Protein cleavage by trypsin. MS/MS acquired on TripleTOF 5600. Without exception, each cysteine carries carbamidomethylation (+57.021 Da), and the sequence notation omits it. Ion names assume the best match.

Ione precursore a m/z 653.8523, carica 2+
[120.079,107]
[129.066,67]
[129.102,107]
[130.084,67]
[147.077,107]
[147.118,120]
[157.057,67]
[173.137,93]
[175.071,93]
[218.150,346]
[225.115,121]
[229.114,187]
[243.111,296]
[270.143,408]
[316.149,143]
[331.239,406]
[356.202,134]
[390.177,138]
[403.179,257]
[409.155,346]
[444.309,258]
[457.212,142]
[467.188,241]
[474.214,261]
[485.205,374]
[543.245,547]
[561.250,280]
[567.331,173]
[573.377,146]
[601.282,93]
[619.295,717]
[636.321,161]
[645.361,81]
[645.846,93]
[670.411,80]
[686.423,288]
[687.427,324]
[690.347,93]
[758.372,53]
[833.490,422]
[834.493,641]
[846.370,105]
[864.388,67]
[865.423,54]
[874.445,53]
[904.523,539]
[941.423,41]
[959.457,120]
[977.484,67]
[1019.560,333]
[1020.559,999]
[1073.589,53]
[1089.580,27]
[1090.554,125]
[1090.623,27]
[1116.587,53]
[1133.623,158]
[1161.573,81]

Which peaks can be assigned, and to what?
218.150: y2
331.239: y3
444.309: y4
686.423: y6
833.490: y7
904.523: y8
1019.560: y9
175.071: b2
403.179: b4
474.214: b5
129.102: y1-H2O
130.084: y1-NH3
270.143: b3-H2O
846.370: b8-NH3
959.457: b9-NH3
147.077: a2
316.149: SLD internal
390.177: FNQ internal
120.079: immonium F

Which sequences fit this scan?
SSLDAFNQILAK (99%)

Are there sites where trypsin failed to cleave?
No, none.